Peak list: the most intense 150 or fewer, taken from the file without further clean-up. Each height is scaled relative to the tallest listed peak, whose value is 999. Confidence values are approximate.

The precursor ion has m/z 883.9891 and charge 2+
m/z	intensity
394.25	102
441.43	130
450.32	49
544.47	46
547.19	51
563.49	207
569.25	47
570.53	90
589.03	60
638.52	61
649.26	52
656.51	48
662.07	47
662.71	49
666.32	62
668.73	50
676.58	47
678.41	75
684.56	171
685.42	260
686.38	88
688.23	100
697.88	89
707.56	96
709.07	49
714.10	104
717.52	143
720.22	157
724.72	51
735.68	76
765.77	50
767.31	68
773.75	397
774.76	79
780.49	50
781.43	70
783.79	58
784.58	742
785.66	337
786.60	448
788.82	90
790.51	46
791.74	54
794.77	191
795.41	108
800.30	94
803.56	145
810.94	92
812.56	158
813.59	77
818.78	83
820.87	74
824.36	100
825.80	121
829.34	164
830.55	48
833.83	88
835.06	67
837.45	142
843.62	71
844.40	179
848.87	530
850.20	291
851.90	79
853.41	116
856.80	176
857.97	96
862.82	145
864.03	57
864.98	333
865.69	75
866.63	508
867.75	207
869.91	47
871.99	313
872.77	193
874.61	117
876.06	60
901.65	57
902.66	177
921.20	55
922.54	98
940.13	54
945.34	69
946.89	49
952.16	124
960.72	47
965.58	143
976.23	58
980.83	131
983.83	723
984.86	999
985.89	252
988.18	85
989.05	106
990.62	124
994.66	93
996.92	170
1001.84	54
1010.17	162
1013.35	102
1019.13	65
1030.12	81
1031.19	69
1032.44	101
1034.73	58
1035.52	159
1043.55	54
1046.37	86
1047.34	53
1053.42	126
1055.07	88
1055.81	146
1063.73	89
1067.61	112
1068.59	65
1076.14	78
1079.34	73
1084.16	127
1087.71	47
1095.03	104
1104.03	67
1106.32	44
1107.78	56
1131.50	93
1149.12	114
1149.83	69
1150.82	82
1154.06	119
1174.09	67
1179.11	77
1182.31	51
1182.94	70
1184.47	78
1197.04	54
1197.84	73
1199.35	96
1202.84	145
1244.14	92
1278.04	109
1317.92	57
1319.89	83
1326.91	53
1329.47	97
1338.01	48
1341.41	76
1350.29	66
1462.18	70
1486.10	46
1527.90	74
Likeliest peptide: (ac)-GEIVEDVPLPLLFQR (prob. 90%)
Elemental formula: C82H131N19O24
Monoisotopic mass: 1765.9614 Da
Precursor error: +1.3 ppm
Explained intensity: 19%
Bonds covered: 8 of 14
Precursor neutral mass: 1765.964 Da
Residues whose order the peaks leave open: G1-V4, P8-L9, F13-R15
Peak annotations:
y3: 450.32
y4: 563.49
y5: 676.58
y6: 773.75
y8: 983.83
y10: 1197.84
y11: 1326.91
b4: 441.43
b5: 570.53
b6: 685.42
b7: 784.58
b9: 994.66
b12: 1317.92
b6 M+1: 686.38
y6 M+1: 774.76
b7 M+1: 785.66

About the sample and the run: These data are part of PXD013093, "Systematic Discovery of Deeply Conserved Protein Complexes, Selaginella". The biological source of the sample is Selaginella moellendorffii. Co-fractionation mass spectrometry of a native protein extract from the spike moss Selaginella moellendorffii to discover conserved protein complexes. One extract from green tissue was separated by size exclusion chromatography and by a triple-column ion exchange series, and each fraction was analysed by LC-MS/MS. Cleavage enzyme: trypsin. Spectra were acquired on Orbitrap Fusion Lumos. Fragment m/z values are accurate only to about 0.5.